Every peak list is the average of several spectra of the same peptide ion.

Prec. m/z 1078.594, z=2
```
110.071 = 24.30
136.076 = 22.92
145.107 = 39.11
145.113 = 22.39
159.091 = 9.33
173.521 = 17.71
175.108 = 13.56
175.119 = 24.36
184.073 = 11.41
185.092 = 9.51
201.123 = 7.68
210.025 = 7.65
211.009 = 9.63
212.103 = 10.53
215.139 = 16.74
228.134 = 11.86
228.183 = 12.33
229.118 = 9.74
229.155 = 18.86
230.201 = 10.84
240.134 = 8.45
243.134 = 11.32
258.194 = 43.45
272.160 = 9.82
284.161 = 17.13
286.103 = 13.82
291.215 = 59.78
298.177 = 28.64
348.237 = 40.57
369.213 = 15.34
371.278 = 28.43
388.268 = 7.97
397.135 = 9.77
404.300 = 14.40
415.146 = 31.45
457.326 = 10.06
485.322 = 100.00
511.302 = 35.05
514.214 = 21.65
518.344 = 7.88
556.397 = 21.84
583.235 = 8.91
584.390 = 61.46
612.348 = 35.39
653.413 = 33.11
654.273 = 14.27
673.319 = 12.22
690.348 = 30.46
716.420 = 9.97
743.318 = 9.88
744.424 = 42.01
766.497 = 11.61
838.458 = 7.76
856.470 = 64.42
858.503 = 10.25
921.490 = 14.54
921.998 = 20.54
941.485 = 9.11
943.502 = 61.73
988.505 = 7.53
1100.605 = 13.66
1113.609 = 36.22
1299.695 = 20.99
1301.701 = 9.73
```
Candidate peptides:
1. (itraq4)-IINVC(cam)LWGISPFTYGK(itraq4) 99%
Modified residues: an iTRAQ 4-plex tag on the N-terminus, carbamidomethylation on C5 and an iTRAQ 4-plex tag on K16
Calculated monoisotopic mass: 2155.1744 Da
Explained intensity: 60%
Bond coverage: 14 of 15
Ion assignments: b3 (485.322); y6 (856.470); y7 (943.502); b4 (584.390); y1 (291.215); b1 (258.194); b5 (744.424); y2 (348.237); cleaved tag (145.107); y9 (1113.609); y4 (612.348); y3 (511.302); int ISP (298.177); b2 (371.278); immonium Y (136.076); a4 (556.397); y10 (1299.695); b8 (1100.605); int IN (228.134); a1 (230.201); a3 (457.326); a5 (716.420); int SP (185.092); immonium W (159.091); y15-NH3^2 (941.485); y6-H2O (838.458); int IS (201.123)

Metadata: Biological source: Plasmodium falciparum. Ions fragmented via HCD.